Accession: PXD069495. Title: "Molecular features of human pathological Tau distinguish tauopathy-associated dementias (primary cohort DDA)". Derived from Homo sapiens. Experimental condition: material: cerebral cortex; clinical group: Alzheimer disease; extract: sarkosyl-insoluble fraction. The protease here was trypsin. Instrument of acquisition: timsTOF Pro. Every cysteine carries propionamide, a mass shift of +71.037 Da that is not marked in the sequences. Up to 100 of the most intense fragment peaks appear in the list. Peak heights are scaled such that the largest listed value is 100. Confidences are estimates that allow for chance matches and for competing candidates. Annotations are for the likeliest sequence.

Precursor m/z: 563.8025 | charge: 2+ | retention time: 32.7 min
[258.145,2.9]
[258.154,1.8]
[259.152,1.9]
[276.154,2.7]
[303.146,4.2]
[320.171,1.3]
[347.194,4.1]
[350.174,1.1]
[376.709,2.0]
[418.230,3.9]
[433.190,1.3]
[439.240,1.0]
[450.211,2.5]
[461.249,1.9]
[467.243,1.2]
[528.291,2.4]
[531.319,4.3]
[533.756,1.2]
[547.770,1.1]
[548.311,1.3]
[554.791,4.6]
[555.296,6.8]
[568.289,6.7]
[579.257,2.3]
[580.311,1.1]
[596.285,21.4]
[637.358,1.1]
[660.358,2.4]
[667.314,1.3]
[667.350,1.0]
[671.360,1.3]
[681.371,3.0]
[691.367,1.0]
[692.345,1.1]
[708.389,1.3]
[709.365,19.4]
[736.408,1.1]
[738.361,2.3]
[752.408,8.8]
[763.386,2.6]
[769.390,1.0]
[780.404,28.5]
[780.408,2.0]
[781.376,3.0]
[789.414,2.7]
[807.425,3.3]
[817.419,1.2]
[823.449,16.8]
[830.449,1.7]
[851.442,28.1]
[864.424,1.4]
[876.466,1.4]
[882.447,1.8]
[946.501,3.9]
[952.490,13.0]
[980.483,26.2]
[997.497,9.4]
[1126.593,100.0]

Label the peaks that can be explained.
y(2) = 276.154, y(3) = 347.194, y(4) = 418.230, y(5) = 531.319, y(6) = 660.358, y(7) = 807.425, b(2) = 320.171, b(3) = 467.243, b(4) = 596.285, b(5) = 709.365, b(6) = 780.404, b(7) = 851.442, b(8) = 980.483, y(2)-H2O = 258.145, y(7)-H2O = 789.414, y(8)-NH3 = 946.501, b(2)-NH3 = 303.146, b(3)-NH3 = 450.211, b(4)-NH3 = 579.257, b(5)-H2O = 691.367, b(5)-NH3 = 692.345, b(6)-NH3 = 763.386, a(3) = 439.240, a(4) = 568.289, a(5) = 681.371, a(6) = 752.408, a(7) = 823.449, a(8) = 952.490, precursor-H2O²⁺ = 554.791, precursor = 1126.593

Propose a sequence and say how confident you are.
YRFEIAAEK
Confidence: 0.99
Could also be: n/a

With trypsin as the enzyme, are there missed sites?
After R2; 1 in total.

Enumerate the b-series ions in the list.
b2, b3, b4, b5, b6, b7 and b8.